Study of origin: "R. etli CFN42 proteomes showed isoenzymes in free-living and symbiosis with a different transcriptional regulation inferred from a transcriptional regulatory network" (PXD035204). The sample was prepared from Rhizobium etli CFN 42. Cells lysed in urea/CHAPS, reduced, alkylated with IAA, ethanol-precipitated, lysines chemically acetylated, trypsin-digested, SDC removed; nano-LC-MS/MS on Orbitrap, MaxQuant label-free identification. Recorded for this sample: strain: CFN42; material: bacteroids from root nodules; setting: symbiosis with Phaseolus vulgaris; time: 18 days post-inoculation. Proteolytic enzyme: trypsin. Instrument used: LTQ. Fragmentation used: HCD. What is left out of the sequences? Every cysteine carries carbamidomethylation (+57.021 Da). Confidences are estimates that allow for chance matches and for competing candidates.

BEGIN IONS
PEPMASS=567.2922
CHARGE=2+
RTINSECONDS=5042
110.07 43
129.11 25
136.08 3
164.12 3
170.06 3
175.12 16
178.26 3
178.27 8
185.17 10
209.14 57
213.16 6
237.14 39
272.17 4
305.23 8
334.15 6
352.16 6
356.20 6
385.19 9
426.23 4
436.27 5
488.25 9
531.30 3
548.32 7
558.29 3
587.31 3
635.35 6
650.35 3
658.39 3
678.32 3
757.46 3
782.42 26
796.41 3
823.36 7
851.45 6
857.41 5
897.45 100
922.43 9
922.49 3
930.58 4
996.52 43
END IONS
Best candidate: HVDFSPLYR (prob. 0.99)
Calculated monoisotopic mass: 1132.5665 Da
Mass error: +2.9 ppm
Share of listed intensity explained: 70%
Backbone bonds with an ion: 6 of 8
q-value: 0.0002
Organism: Rhizobium etli
Order not fixed by the main ion series: P6-Y8
Ions assigned:
imm H 110.07
imm Y 136.08
y1 175.12
a2 209.14
b2 237.14
b3-H2O 334.15
b3 352.16
y4-NH3 531.30
y4 548.32
p-H2O 2+ 558.29
y5 635.35
y6 782.42
y7 897.45
y8 996.52